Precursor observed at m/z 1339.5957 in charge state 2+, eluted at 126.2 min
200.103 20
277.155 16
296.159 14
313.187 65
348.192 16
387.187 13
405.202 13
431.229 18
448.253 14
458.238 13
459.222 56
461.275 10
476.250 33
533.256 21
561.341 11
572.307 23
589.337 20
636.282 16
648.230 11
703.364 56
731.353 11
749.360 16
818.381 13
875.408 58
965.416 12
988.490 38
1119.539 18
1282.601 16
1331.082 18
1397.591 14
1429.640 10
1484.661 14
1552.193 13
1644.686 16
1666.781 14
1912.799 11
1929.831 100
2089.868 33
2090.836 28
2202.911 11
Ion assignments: y_3 +EEK 405.202 | y_4 +Q 533.256 | y_6 +GI 703.364 | y_7 +D 818.381 | y_8 +G 875.408 | y_9 +L 988.490 | y_10 +M 1119.539 | y_11 +Y 1282.601 | y_13 +SD 1484.661 | y_14 +C(+57.02) 1644.686 | y_17 +PST 1929.831 | y_17++ 965.416 | y_18 +C(+57.02) 2089.868 | y_19 +L 2202.911 | b_2 +QA 200.103 | b_3 +L 313.187 | b_4 +Y 476.250 | b_5 +L 589.337 | b_6 +C(+57.02) 749.360 | y_3-H2O 387.187 | y_17-NH3 1912.799 | b_3-NH3 296.159 | b_4-H2O 458.238 | b_4-NH3 459.222 | b_5-NH3 572.307 | b_6-H2O 731.353 | a_4 448.253 | a_5 561.341 | precursor-NH3++ 1331.082 | int(LY) 277.155 | int(ALY) 348.192 | int(ALYL) 461.275 | int(PSTC(+57.02)SD) 648.230
Shortlist:
1) QALYLC(+57.02)PSTC(+57.02)SDYMLGDGIQEEK	99%
Cleavages seen: 15 of 22 | Precursor neutral mass: 2677.177 Da | Residues whose order the peaks leave open: Q1-A2, P7-T9, S11-D12, G18-I19, E21-K23

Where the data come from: Biological source: Homo sapiens. Sample conditions: strain: LoVo. Proteins were subjected to digestion with trypsin. Spectra were acquired by HCD fragmentation.